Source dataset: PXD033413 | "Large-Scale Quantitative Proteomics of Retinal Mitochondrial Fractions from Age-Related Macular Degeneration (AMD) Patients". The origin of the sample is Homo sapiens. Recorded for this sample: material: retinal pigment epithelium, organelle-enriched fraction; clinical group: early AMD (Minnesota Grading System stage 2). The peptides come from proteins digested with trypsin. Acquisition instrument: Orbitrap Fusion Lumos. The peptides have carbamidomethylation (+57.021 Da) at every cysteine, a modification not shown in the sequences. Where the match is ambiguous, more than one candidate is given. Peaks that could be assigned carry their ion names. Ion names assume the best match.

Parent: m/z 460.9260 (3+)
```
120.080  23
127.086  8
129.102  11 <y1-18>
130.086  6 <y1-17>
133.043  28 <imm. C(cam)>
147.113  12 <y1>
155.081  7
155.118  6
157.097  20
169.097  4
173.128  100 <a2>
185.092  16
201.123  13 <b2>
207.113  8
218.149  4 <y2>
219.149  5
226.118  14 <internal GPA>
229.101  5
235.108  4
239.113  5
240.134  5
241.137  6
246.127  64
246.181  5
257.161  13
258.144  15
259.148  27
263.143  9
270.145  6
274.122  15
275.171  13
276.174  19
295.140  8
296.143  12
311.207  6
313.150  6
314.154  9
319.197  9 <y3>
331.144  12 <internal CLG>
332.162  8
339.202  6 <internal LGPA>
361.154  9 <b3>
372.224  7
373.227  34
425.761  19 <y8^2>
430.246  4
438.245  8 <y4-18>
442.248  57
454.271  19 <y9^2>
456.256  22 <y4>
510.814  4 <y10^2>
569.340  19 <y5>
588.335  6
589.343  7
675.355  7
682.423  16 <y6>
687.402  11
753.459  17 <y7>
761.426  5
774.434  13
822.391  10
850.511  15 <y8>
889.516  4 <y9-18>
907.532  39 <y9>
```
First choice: SLCLGPALIHTAK 99%
Modifications: only the fixed ones
Explained intensity: 44%
Bond coverage: 11 of 12
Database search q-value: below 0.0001
Protein: Succinate dehydrogenase cytochrome b560 subunit, mitochondrial (SDHC, Q99643)
Residues: 105-117